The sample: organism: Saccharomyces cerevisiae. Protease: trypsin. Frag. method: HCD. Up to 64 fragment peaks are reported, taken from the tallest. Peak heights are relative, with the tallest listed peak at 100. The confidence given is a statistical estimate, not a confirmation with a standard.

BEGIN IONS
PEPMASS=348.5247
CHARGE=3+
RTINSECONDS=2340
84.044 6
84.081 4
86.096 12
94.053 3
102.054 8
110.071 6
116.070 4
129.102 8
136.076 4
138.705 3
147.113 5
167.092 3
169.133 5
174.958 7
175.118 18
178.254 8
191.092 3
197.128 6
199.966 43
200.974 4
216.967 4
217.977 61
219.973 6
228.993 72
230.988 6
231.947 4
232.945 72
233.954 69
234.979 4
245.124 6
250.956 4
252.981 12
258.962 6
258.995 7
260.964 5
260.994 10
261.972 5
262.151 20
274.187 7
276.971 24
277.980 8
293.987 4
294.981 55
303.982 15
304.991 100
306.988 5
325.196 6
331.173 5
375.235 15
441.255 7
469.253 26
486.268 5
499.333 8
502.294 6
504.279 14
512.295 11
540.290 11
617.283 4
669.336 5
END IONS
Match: RPASGAEISR 99%
PTMs: none
Calculated monoisotopic mass: 1042.5520 Da
Matched intensity: 19%
Backbone bonds with an ion: 6 of 9
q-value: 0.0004
Order not fixed by the main ion series: R1-A3, S4-G5
Peak annotations: E-H2O immonium (84.044), L/I immonium (86.096), E immonium (102.054), y(1) (175.118), y(2)-NH3 (245.124), y(2) (262.151), b(3) (325.196), y(3) (375.235), a(5) (441.255), b(5) (469.253), y(4)-H2O (486.268), y(4) (504.279), a(6) (512.295), b(6) (540.290), b(7) (669.336)